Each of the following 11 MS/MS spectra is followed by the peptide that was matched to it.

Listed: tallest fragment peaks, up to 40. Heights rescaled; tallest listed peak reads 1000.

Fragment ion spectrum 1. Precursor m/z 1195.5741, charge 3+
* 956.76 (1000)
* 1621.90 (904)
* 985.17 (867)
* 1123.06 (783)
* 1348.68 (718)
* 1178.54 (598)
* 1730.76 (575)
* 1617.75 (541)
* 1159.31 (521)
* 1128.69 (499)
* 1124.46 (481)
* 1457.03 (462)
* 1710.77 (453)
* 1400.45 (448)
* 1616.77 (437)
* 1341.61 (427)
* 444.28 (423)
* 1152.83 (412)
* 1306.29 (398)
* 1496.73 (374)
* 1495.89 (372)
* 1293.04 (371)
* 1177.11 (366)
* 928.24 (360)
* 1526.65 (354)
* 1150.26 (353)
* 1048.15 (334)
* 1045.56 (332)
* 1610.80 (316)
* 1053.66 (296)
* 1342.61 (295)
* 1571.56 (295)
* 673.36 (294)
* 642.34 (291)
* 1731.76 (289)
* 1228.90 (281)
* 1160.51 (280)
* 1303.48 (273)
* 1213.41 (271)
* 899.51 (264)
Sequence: DVKPSISEDELQFQNPFDFSAM[Oxidation]SGLLNDPSIK
Match probability: 90%
Labelled peaks:
* 1621.90 = y29++
* 985.17 = y18++
* 1348.68 = y13
* 1730.76 = b15
* 1617.75 = b14 isotope
* 1124.46 = y30+++
* 1457.03 = b26++
* 1710.77 = b31-H2O++
* 1400.45 = b25++
* 1616.77 = b14
* 1341.61 = b12
* 444.28 = y4
* 1306.29 = b23-H2O++
* 1496.73 = y14 isotope
* 1495.89 = y14
* 928.24 = y17++
* 1045.56 = b18++
* 1610.80 = y15
* 1342.61 = b12 isotope
* 1571.56 = b28++
* 673.36 = y6
* 1731.76 = b15 isotope
* 1213.41 = b11
* 899.51 = y8

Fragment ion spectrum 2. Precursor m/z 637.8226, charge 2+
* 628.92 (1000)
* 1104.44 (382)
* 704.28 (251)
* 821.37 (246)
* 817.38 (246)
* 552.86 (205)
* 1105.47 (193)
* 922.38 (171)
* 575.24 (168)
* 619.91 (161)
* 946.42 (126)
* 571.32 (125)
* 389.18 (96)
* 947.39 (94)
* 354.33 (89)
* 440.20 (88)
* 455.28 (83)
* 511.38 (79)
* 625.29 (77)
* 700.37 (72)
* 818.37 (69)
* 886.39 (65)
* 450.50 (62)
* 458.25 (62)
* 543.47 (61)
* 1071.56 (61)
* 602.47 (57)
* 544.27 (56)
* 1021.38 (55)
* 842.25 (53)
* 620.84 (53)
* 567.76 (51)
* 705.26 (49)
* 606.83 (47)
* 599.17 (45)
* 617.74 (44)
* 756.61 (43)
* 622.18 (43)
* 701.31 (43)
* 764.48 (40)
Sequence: AVGTEIEWNAGK
Match probability: 99%
Labelled peaks:
* 628.92 = parent-H2O++
* 1104.44 = y10
* 704.28 = y6
* 817.38 = y7
* 552.86 = y10++
* 1105.47 = y10 isotope
* 575.24 = y5
* 946.42 = y8
* 571.32 = b6
* 389.18 = y4
* 947.39 = y8 isotope
* 440.20 = b5-H2O
* 700.37 = b7
* 818.37 = y7 isotope
* 886.39 = b8
* 458.25 = b5
* 1071.56 = b10
* 602.47 = y11++
* 705.26 = y6 isotope
* 701.31 = b7 isotope

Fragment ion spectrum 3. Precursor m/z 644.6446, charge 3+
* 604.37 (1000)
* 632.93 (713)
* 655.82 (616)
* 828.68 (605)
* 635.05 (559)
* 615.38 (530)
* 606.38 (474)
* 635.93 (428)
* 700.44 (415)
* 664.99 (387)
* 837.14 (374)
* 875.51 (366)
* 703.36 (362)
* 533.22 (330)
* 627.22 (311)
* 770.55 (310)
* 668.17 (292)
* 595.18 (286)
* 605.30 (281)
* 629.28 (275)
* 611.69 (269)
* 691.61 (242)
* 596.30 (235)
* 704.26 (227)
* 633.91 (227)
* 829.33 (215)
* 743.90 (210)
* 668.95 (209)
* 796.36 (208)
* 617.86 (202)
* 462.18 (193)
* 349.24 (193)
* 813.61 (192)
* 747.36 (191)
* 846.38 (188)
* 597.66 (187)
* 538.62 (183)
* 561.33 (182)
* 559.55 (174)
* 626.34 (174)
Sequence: HVMWGNAFANTVASANNK
Match probability: 90%
Labelled peaks:
* 604.37 = y6
* 615.38 = b11++
* 700.44 = b13++
* 664.99 = b12++
* 703.36 = y7
* 533.22 = y5
* 605.30 = y6 isotope
* 743.90 = b14++
* 796.36 = b7

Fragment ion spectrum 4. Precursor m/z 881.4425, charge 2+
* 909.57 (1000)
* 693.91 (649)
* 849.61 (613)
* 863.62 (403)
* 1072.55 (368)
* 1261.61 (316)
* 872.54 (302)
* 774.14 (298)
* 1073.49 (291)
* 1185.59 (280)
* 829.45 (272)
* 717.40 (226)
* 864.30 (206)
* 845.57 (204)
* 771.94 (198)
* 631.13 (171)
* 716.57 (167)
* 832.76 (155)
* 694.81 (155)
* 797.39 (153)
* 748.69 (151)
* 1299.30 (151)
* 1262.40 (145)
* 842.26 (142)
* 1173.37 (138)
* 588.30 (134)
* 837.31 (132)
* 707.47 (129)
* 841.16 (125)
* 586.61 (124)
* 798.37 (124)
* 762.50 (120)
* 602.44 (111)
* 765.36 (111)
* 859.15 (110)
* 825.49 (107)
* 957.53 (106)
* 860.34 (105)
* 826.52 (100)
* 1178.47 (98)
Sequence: TM[Oxidation]SQLIDNQEGAAIVR
Match probability: 90%
Labelled peaks:
* 1072.55 = y10
* 872.54 = parent-H2O++
* 1073.49 = y10 isotope
* 1185.59 = y11
* 586.61 = y6
* 825.49 = y8-H2O
* 957.53 = y9

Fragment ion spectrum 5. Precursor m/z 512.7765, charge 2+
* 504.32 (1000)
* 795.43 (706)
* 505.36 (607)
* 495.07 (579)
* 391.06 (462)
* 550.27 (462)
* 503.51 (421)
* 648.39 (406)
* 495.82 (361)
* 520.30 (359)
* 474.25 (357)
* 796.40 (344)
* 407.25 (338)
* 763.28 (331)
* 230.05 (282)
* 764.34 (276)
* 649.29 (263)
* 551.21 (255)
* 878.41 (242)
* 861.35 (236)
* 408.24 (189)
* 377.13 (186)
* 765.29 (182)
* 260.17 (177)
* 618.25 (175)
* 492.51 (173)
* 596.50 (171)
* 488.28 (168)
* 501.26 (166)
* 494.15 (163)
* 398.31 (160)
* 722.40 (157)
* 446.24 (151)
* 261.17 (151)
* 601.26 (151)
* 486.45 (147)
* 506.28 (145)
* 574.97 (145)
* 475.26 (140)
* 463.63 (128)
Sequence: DNFQLFLK
Match probability: 99%
Labelled peaks:
* 795.43 = y6
* 503.51 = parent-H2O++
* 648.39 = y5
* 520.30 = y4
* 796.40 = y6 isotope
* 407.25 = y3
* 230.05 = b2
* 878.41 = b7
* 861.35 = b7-NH3
* 377.13 = b3
* 260.17 = y2
* 618.25 = b5
* 398.31 = y6++
* 601.26 = b5-NH3

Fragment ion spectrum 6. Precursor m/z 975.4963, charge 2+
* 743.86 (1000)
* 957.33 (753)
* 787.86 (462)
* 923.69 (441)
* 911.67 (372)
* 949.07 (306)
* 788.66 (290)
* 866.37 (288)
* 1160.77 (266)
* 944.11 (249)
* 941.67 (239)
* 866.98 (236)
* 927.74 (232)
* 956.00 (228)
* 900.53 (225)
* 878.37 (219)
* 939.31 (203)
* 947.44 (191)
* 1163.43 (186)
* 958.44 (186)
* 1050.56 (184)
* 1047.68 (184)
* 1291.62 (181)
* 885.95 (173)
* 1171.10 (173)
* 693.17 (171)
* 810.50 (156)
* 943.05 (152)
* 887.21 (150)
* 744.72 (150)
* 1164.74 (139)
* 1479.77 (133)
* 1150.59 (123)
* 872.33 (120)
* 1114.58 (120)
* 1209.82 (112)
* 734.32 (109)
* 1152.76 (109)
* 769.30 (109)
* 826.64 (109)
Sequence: IEDLSTQLQTQAAEQFK
Match probability: 90%
Labelled peaks:
* 900.53 = b8
* 1163.43 = y10
* 1050.56 = y9
* 1291.62 = y11
* 693.17 = y6
* 1479.77 = y13
* 769.30 = b7-H2O

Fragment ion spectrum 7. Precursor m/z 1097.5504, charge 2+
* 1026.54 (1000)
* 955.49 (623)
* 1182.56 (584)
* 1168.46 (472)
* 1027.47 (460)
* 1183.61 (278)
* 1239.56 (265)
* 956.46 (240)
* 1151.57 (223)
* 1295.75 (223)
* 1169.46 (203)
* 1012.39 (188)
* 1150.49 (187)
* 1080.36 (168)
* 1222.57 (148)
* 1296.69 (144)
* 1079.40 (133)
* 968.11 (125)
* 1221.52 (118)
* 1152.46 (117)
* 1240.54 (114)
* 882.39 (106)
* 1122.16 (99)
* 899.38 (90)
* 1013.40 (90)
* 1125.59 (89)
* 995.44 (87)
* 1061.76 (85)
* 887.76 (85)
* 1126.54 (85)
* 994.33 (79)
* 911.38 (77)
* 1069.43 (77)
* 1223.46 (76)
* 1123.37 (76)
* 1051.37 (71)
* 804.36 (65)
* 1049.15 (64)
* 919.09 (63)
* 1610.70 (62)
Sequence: NTEYYDIIGVAPDASPVEIK
Match probability: 90%
Labelled peaks:
* 1026.54 = y10
* 955.49 = y9
* 1182.56 = y12
* 1168.46 = b10
* 1027.47 = y10 isotope
* 1183.61 = y12 isotope
* 1239.56 = b11
* 956.46 = y9 isotope
* 1151.57 = b10-NH3
* 1295.75 = y13
* 1169.46 = b10 isotope
* 1012.39 = b8
* 1150.49 = b10-H2O
* 1222.57 = b11-NH3
* 1296.69 = y13 isotope
* 1221.52 = b11-H2O
* 1152.46 = b10-NH3 isotope
* 1240.54 = b11 isotope
* 882.39 = b7-NH3
* 899.38 = b7
* 1013.40 = b8 isotope
* 1125.59 = y11
* 995.44 = b8-NH3
* 994.33 = b8-H2O
* 1069.43 = b9
* 1223.46 = b11-NH3 isotope
* 1051.37 = b9-H2O

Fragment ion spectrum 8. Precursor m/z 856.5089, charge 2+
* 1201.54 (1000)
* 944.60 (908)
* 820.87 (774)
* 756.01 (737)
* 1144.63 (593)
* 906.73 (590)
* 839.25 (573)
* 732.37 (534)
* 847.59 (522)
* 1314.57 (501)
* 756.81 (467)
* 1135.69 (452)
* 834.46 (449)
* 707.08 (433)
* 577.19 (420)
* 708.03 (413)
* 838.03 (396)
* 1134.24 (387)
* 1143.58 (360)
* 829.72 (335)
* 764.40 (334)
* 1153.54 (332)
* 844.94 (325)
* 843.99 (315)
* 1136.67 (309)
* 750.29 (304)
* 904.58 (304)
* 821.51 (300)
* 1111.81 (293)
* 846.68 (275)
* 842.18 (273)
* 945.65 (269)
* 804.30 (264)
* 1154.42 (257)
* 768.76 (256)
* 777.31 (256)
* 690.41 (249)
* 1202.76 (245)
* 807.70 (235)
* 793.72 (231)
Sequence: KGGLNVGAVLILPEGFK
Match probability: 90%
Labelled peaks:
* 847.59 = parent-H2O++
* 1135.69 = b12
* 577.19 = y5
* 1143.58 = y11
* 1136.67 = b12 isotope
* 690.41 = y6

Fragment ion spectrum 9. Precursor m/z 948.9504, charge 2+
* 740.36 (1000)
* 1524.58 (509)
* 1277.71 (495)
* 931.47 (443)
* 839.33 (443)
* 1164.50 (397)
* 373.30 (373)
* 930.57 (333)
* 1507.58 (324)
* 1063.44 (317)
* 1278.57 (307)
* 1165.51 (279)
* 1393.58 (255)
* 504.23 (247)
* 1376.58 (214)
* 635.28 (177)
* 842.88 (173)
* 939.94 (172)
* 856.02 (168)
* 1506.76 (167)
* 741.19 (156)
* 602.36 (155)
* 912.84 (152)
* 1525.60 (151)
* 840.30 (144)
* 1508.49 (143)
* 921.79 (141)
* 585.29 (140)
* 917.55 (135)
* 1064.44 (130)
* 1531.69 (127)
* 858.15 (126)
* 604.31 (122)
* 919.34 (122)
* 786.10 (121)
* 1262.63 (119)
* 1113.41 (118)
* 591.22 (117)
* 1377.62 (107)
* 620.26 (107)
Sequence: SNGDFVLTNSNLMMPTR
Match probability: 90%
Labelled peaks:
* 1524.58 = b14
* 1277.71 = y11
* 839.33 = y15-H2O++
* 1164.50 = y10
* 373.30 = y3
* 1507.58 = b14-NH3
* 1063.44 = y9
* 1278.57 = y11 isotope
* 1165.51 = y10 isotope
* 1393.58 = b13
* 504.23 = y4
* 1376.58 = y12 or b13-NH3
* 635.28 = y5
* 939.94 = parent-H2O++
* 1506.76 = y13-NH3 or b14-H2O
* 602.36 = b6-H2O
* 1525.60 = b14 isotope
* 1508.49 = b14-NH3 isotope
* 1064.44 = y9 isotope
* 1262.63 = b12
* 620.26 = b6

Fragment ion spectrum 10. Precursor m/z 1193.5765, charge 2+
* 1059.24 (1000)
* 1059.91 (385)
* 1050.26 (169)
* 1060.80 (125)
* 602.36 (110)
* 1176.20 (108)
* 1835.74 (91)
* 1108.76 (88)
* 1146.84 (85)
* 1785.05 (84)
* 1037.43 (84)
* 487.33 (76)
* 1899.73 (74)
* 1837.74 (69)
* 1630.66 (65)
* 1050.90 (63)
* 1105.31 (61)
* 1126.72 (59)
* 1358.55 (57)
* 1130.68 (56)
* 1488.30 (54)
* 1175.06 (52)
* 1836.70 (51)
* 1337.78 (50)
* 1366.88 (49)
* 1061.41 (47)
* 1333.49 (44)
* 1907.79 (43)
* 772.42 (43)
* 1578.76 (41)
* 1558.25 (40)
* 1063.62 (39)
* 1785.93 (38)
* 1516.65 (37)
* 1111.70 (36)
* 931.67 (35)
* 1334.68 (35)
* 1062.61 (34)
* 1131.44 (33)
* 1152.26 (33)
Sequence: GLVPLAGSNDESWC[Carbamidomethyl]QGLDGLAAR
Match probability: 90%
Labelled peaks:
* 1059.24 = y20++
* 1050.26 = y20-H2O++
* 602.36 = y6
* 1835.74 = y17
* 1108.76 = y21++
* 1785.05 = b17
* 487.33 = y5
* 1899.73 = b18
* 1836.70 = y17 isotope
* 1333.49 = y12
* 772.42 = y8
* 1785.93 = b17 isotope
* 1334.68 = y12 isotope

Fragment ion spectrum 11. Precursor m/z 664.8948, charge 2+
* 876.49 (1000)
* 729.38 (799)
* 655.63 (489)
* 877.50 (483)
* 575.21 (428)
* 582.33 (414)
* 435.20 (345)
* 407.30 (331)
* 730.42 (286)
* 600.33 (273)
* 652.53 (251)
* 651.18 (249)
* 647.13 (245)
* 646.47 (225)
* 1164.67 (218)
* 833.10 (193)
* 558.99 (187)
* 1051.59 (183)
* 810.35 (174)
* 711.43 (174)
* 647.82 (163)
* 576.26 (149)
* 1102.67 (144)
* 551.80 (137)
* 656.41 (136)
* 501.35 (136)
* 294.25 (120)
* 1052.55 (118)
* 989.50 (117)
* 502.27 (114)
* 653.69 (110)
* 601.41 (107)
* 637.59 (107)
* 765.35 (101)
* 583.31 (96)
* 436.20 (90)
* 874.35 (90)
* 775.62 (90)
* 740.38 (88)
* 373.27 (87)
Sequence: EPLLFEVQLLK
Match probability: 99%
Labelled peaks:
* 876.49 = y7
* 729.38 = y6 or b6
* 655.63 = parent-H2O++
* 877.50 = y7 isotope
* 582.33 = b5-H2O
* 435.20 = b4-H2O
* 600.33 = b5 or y5
* 1164.67 = b10-H2O
* 1051.59 = b9-H2O
* 810.35 = b7-H2O
* 711.43 = y6-H2O or b6-H2O
* 1102.67 = y9
* 551.80 = y9++
* 501.35 = y4
* 989.50 = y8
* 583.31 = b5-H2O isotope
* 436.20 = b4-H2O isotope
* 373.27 = y3

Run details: Sample: Ceratopteris richardii. Cleaved with trypsin. Recorded on Orbitrap Fusion. The fragment scans are low resolution (about ±0.5 m/z).